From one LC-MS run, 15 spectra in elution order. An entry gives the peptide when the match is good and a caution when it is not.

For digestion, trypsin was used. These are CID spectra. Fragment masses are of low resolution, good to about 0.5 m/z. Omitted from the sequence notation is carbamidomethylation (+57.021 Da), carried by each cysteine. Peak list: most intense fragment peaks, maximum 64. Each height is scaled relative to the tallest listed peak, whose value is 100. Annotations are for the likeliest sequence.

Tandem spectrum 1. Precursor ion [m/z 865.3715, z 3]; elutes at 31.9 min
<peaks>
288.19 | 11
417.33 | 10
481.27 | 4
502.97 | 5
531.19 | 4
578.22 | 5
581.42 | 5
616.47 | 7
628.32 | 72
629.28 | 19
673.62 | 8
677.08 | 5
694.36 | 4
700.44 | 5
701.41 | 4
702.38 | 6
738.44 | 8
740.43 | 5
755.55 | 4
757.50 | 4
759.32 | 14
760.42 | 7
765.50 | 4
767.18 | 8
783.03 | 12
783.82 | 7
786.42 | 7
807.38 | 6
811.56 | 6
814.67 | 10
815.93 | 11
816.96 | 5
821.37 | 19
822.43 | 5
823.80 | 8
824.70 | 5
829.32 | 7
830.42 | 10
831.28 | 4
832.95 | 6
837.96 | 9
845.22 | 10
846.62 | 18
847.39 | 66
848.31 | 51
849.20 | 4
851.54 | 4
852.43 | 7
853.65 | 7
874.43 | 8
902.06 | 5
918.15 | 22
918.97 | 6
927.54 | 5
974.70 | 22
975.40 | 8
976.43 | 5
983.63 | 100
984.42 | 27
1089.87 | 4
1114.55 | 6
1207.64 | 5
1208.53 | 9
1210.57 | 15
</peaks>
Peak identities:
mz,ion
417.33,y4
531.19,y6 +GG
628.32,y7 +P
759.32,y8 +M
874.43,y9 +D
927.54,y17 2+
740.43,b6
738.44,b12 2+
918.15,b15 2+ +DED
983.63,b16 2+ +M
974.70,b16-H2O 2+
629.28,y7 13C
760.42,y8 13C
Assignment: RQQQQAQEAYDEDEDMPGGGGQR at M+1 - 90%
Elemental formula: C102H157N35O43S; Calculated mass: 2592.0895 Da; Intensity explained: 38%

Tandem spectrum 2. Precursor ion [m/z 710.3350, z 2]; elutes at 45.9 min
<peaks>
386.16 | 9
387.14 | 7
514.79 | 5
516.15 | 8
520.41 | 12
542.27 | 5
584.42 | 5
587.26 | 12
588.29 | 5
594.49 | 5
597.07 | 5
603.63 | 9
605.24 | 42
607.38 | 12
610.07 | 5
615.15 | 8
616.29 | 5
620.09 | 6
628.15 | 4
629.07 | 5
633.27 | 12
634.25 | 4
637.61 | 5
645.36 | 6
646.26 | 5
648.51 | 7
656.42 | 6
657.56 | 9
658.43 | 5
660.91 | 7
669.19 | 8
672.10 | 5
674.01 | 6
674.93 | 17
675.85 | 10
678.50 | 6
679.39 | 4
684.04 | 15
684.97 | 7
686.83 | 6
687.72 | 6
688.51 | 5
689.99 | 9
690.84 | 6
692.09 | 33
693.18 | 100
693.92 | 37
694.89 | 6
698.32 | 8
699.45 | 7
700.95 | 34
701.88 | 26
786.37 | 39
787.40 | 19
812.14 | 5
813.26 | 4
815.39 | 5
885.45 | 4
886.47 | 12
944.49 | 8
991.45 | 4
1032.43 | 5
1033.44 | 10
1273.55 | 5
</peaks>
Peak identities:
mz,ion
786.37,y7
885.45,y8 +V
645.36,y12 2+
633.27,b6
516.15,b5-H2O
615.15,b6-H2O
700.95,prec-H2O 2+
634.25,b6 13C
787.40,y7 13C
Assignment: ESAMDVPTNLDAR at M+1 - 75%

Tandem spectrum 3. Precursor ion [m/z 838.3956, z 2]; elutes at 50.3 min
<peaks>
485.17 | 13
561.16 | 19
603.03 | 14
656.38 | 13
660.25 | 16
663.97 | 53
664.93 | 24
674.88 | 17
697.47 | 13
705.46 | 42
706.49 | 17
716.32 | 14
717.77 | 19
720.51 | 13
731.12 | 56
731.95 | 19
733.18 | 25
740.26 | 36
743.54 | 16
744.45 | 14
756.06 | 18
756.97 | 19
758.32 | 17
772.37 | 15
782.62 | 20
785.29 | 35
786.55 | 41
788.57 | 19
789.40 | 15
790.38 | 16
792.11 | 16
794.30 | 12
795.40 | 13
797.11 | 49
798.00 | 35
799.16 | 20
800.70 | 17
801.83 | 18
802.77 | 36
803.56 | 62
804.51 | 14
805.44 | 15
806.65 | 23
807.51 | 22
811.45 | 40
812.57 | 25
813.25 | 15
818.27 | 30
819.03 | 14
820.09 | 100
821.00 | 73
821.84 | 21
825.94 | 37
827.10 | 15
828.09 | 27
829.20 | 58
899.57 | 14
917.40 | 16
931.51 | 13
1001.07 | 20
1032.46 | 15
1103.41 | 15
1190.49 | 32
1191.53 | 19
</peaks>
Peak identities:
mz,ion
561.16,y5
917.40,y9
1032.46,y10 +D
1103.41,y11 +A
1190.49,y12 +S
485.17,b4
758.32,b7 +SAD
656.38,y6-H2O
740.26,b7-H2O
829.20,prec-H2O 2+
1191.53,y12 13C
Assignment: LEEISADGDALDAAER at M+1 - 65%

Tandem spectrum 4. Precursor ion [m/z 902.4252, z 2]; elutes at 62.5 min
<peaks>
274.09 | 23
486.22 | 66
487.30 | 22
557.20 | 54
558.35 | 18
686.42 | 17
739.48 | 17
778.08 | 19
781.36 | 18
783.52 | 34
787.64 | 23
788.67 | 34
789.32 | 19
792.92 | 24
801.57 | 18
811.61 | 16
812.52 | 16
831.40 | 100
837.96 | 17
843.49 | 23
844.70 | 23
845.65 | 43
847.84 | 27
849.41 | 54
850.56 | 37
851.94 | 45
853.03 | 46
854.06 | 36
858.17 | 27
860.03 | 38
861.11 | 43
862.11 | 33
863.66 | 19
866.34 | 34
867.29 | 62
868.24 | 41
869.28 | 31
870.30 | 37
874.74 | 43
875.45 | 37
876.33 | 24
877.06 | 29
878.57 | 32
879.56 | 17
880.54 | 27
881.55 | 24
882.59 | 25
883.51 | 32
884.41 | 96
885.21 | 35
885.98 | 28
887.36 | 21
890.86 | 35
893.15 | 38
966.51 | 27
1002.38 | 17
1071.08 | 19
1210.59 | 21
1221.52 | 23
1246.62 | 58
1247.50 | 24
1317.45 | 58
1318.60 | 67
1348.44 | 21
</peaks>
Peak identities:
mz,ion
274.09,y2 +VR
486.22,y4 +PD
557.20,y5 +A
686.42,y6 +E
1348.44,y11
1002.38,b8
1246.62,b10 +DE
1317.45,b11 +A
893.15,prec-H2O 2+
487.30,y4 13C
558.35,y5 13C
1247.50,b10 13C
Assignment: DLLLQCCVDEAPDVR at M+1 - 99%
Elemental formula: C74H123N21O27S2; Calculated mass: 1801.8339 Da; Intensity explained: 19%

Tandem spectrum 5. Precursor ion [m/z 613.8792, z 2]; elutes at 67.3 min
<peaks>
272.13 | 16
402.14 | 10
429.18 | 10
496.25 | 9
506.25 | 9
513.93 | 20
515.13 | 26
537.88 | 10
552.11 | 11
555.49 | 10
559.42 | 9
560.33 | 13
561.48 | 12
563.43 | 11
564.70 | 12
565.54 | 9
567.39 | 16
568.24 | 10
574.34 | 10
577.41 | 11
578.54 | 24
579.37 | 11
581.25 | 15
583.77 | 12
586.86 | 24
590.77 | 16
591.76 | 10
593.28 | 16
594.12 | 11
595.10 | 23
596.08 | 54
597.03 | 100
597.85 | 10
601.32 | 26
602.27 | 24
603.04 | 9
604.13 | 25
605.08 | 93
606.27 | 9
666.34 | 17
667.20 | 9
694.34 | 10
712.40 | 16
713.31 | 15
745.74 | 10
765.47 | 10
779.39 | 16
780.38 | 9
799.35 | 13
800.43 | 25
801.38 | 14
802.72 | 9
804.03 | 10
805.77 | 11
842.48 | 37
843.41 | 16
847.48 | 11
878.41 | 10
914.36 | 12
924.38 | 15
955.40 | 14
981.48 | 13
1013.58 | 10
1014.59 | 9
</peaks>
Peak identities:
mz,ion
402.14,y3 +RAR
914.36,y9
1013.58,y10 +V
981.48,b10
605.08,prec-H2O 2+
Assignment: GRVAIAAVSRAR - 40%

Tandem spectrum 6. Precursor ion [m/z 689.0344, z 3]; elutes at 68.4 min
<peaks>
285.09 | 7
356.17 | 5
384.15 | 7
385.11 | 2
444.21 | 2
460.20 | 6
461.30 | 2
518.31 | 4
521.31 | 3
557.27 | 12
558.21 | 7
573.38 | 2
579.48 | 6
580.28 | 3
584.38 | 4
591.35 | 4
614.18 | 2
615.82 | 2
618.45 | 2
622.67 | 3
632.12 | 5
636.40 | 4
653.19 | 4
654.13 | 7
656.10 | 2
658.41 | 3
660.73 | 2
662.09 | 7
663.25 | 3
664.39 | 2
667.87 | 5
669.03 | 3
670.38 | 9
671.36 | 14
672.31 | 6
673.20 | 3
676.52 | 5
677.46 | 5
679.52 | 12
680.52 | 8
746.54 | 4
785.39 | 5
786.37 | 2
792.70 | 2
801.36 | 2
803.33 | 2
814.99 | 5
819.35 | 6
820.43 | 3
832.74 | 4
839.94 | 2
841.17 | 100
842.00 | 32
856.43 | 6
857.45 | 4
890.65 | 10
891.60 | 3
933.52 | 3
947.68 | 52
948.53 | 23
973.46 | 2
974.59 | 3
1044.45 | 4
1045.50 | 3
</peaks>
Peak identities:
mz,ion
444.21,y4
573.38,y5 +E
801.36,y7 +DL
973.46,y9 +GD
841.17,y15 2+
890.65,y16 2+ +V
947.68,y17 2+ +N
285.09,b3 +AVN
384.15,b4 +V
385.11,b4 13C
Assignment: AVNVPIFHVNGDDLEAVVR at M+1 - 99%
Elemental formula: C92H146N26O28; Calculated mass: 2063.0800 Da; Intensity explained: 39%

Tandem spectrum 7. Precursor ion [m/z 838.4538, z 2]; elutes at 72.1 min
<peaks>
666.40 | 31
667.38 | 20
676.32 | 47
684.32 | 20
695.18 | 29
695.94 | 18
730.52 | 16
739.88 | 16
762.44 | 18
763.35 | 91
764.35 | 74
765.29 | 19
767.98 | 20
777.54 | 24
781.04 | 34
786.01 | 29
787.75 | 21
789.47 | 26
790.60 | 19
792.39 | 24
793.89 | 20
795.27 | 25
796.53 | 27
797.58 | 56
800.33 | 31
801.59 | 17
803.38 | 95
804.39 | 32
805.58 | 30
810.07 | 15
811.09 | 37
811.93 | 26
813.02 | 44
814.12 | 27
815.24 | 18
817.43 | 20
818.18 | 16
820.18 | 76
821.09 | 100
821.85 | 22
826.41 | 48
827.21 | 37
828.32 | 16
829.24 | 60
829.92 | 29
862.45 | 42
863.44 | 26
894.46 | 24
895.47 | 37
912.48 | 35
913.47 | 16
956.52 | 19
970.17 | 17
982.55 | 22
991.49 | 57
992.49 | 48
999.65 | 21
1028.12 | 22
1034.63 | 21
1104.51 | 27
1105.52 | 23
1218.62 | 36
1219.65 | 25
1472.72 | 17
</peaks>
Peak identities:
mz,ion
676.32,y6
763.35,y7 +S
862.45,y8 +V
991.49,y9 +E
1104.51,y10 +L
1218.62,y11 +N
684.32,b6
912.48,b8 +EV
999.65,b9 +S
894.46,b8-H2O
895.47,b8-NH3
982.55,b9-NH3
666.40,b6-H2O or y12 2+
829.24,prec-H2O 2+
863.44,y8 13C
913.47,b8 13C
1105.52,y10 13C
1219.65,y11 13C
Assignment: ELTLNLEVSPISMTK at M+1 - 99%
Elemental formula: C73H127N17O25S; Calculated mass: 1673.8910 Da; Intensity explained: 31%

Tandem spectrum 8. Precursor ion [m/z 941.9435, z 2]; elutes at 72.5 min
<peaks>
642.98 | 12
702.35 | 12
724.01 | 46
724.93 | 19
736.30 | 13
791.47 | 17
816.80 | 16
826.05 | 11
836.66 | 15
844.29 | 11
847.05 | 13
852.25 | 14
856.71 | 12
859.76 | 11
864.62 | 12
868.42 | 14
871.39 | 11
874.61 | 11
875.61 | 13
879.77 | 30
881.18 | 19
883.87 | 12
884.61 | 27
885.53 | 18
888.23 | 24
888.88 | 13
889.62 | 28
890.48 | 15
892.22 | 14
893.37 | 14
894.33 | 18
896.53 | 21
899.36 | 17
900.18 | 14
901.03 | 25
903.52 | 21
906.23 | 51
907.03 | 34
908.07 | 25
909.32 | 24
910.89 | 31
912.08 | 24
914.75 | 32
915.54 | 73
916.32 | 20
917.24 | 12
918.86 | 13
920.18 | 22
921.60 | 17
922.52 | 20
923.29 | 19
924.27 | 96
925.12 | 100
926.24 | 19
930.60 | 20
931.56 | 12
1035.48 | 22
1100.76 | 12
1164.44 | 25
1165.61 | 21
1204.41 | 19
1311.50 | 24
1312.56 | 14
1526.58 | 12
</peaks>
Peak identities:
mz,ion
791.47,y6
906.23,y7 +N(+0.98)
1035.48,y8 +E
1164.44,y9 +E
1311.50,y10 +F
1526.58,y12 +TN
702.35,b6-NH3
907.03,y7 13C
1165.61,y9 13C
1312.56,y10 13C
Assignment: ENITNFEEN(+0.98)DFQILR - 80%

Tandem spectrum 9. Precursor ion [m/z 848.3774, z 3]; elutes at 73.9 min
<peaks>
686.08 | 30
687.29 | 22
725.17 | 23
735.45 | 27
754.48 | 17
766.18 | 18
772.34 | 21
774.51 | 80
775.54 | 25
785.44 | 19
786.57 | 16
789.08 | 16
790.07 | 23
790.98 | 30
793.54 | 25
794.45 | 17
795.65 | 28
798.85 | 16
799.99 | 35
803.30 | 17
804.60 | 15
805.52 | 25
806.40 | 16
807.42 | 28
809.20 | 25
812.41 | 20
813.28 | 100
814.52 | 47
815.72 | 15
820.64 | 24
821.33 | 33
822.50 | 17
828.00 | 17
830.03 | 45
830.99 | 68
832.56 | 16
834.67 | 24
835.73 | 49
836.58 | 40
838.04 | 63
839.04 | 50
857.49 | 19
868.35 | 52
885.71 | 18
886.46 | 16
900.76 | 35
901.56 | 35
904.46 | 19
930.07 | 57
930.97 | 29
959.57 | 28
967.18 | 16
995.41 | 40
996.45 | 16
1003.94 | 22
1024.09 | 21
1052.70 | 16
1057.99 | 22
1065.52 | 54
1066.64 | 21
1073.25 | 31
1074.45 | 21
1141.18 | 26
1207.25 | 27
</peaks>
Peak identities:
mz,ion
772.34,y6
1073.25,y8 +DW
774.51,y12 2+
904.46,y14 2+ +PY
995.41,b9
1207.25,b11 +PD
686.08,b12 2+ +Y
735.45,b13 2+ +V
885.71,b15 2+ +DW
959.57,b16 2+ +F
1024.09,b17 2+ +E
1141.18,b19 2+ +YA
996.45,b9 13C
Assignment: TPHANVDPYPDYVDWFEYADK at M+1 - 99%
Elemental formula: C119H156N26O37; Calculated mass: 2541.1125 Da; Intensity explained: 20%

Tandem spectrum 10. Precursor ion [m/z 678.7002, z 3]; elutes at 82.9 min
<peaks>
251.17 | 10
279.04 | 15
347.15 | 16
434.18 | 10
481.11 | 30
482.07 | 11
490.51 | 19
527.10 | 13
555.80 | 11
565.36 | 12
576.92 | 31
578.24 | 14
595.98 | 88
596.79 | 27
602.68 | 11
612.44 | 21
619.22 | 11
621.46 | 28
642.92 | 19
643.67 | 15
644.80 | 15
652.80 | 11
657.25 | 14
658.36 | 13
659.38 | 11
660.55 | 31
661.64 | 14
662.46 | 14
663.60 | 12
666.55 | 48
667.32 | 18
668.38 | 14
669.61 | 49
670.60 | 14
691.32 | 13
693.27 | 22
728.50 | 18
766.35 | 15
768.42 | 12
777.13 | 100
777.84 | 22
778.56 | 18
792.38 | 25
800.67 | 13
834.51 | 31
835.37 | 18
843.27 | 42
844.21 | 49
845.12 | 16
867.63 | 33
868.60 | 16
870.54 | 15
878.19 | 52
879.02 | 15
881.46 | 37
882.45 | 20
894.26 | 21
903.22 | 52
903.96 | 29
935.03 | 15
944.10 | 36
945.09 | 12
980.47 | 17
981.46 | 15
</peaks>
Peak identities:
mz,ion
347.15,y3 +ATR
434.18,y4 +S
565.36,y5 +M
693.27,y6 +Q
792.38,y7 +V
903.22,y16 2+
691.32,b6
621.46,b11 2+
800.67,b14 2+ +VQM
844.21,b15 2+ +S
Assignment: LNSQTFPILNIVQMSATR at M+1 - 85%
Elemental formula: C89H149N25O27S; Calculated mass: 2032.0775 Da; Intensity explained: 16%

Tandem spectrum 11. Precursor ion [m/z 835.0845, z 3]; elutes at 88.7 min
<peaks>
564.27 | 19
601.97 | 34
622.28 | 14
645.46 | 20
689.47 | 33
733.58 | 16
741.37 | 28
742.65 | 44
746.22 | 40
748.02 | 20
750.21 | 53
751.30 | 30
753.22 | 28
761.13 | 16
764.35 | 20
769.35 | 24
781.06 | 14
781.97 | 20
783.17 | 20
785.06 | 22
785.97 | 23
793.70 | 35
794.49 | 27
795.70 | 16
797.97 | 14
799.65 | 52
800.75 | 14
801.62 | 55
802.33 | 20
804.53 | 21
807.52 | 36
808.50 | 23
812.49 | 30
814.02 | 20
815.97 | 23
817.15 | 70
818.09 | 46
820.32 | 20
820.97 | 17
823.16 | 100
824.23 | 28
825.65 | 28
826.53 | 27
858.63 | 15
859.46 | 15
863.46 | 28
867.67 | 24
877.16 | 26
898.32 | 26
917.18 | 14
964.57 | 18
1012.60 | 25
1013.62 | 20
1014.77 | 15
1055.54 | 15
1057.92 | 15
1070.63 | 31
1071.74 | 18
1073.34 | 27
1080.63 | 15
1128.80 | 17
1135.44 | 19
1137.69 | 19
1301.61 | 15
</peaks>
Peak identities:
mz,ion
564.27,y5
750.21,y6 +W
863.46,y7 +I
601.97,y10 2+ +PEI
645.46,y11 2+ +S
823.16,y14 2+ +NLE
1301.61,b12
764.35,b14 2+ +PE
820.97,b15 2+ +I
751.30,y6 13C
Assignment: DLLSNLN(+0.98)SNLESPEIIWNSSTR - 20% or DLLSN(+0.98)LNSNLESPEIIWNSSTR - 20% or DLLSNLNSN(+0.98)LESPEIIWNSSTR - 15% or DLLSNLNSNLESPEIIWNSSTR at M+1 - 15%

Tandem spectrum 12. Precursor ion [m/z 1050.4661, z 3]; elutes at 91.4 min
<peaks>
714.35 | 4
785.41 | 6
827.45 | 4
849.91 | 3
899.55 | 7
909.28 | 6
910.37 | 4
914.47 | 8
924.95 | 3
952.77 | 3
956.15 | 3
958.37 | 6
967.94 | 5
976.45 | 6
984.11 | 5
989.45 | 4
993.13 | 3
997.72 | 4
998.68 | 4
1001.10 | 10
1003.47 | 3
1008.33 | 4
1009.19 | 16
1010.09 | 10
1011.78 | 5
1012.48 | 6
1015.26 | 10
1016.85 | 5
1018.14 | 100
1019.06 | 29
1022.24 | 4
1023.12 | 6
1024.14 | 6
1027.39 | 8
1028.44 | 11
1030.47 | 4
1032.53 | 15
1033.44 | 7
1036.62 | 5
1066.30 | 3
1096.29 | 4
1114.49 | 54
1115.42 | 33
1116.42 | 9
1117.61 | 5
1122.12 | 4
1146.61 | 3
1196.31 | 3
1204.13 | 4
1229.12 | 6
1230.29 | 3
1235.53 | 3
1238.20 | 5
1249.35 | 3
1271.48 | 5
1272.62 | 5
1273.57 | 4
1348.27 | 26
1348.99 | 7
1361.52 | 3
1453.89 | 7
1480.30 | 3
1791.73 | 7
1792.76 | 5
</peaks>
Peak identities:
mz,ion
785.41,y7
914.47,y8 +E
1027.39,y9 +I
1018.14,y17 2+
958.37,b7
1015.26,b8 +G
1114.49,b9 +V
1348.27,b22 2+
1009.19,y17-H2O 2+
1115.42,b9 13C
Assignment: MIEWDPWGVPDDYECEVIEDDTPIPK at M+1 - 60%

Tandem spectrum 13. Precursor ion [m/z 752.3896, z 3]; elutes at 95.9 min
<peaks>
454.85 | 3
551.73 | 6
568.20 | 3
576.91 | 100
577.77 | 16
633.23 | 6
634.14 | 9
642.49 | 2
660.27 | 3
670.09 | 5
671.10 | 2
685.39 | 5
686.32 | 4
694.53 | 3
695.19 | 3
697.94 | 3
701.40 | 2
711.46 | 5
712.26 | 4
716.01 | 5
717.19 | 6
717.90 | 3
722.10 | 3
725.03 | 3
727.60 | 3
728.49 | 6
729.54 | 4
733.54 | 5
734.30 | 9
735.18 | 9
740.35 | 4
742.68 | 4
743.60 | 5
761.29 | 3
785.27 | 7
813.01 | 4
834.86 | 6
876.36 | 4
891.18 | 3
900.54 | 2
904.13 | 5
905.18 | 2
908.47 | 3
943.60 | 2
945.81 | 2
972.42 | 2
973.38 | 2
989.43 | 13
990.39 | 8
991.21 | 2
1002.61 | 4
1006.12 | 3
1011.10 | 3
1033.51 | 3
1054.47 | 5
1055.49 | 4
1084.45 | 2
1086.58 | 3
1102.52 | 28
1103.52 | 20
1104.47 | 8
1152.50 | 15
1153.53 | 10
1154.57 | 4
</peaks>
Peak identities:
mz,ion
908.47,y8
1152.50,y10 +PF
576.91,y10 2+
876.36,b7
989.43,b8 +I
1102.52,b9 +I
990.39,b8 13C
1103.52,b9 13C
1153.53,y10 13C
Assignment: GIFWQEDIIPFFQNATLSK at M+1 - 90%
Elemental formula: C108H156N24O29; Calculated mass: 2253.1470 Da; Intensity explained: 46%

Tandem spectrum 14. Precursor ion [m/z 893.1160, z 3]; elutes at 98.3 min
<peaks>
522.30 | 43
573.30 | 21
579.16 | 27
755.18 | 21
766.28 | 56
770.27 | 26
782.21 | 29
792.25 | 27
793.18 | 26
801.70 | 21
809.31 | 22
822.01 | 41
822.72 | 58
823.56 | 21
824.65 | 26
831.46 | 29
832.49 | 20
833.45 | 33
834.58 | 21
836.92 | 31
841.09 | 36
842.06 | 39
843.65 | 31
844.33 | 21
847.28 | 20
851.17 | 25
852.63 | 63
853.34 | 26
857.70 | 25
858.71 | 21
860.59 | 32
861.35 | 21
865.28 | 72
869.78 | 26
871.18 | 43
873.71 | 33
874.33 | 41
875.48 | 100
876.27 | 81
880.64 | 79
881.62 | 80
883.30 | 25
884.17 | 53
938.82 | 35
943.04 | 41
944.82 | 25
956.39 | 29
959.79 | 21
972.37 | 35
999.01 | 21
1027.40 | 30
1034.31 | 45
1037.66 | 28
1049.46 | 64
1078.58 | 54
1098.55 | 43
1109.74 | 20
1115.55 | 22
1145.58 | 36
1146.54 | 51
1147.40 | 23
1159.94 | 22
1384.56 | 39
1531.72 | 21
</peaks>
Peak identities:
mz,ion
522.30,y4
579.16,y5 +G
1145.58,y10
573.30,y10 2+
824.65,y14 2+
853.34,y15 2+ +G
1115.55,y20 2+
972.37,b9
1384.56,b13
1531.72,b14 +F
766.28,b14 2+
1049.46,b19 2+
Assignment: DMAELELAVGQNLFPVEQLGSPYR at M+1 - 90%
Elemental formula: C119H186N30O38S; Calculated mass: 2675.3265 Da; Intensity explained: 18%

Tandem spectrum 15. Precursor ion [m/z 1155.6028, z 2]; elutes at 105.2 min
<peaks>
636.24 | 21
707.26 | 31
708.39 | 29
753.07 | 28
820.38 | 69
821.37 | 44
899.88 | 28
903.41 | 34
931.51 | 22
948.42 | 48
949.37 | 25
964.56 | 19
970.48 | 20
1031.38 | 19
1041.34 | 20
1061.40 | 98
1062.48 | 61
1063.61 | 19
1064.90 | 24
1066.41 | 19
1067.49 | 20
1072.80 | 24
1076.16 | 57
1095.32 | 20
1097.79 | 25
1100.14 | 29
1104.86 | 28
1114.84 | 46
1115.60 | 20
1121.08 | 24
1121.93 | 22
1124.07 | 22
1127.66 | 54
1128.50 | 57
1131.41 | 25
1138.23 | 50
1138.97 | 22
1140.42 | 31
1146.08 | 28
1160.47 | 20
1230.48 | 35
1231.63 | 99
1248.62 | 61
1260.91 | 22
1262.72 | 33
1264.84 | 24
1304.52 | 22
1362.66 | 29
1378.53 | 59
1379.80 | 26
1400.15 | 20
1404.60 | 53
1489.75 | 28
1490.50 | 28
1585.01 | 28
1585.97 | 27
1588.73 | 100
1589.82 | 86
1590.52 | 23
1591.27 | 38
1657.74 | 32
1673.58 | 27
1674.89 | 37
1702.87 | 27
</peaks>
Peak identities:
mz,ion
636.24,y5
707.26,y6 +A
820.38,y7 +L
948.42,y8 +Q
1160.47,y10 +VI
1231.63,y11 +A
1378.53,y12 +F
1588.73,y14 +PI
1702.87,y15 +N
1076.16,y19 2+
931.51,b9
1248.62,b12 +FAV
1489.75,b14 +IQ
1131.41,b11-H2O
903.41,a9
1061.40,y9 or b10-NH3
1146.08,prec-H2O 2+
821.37,y7 13C
949.37,y8 13C
1589.82,y14 13C
Assignment: ASYGVENPIFAVIQLAQTTMR at M+1 - 99%
Elemental formula: C103H165N27O31S; Calculated mass: 2308.1886 Da; Intensity explained: 43%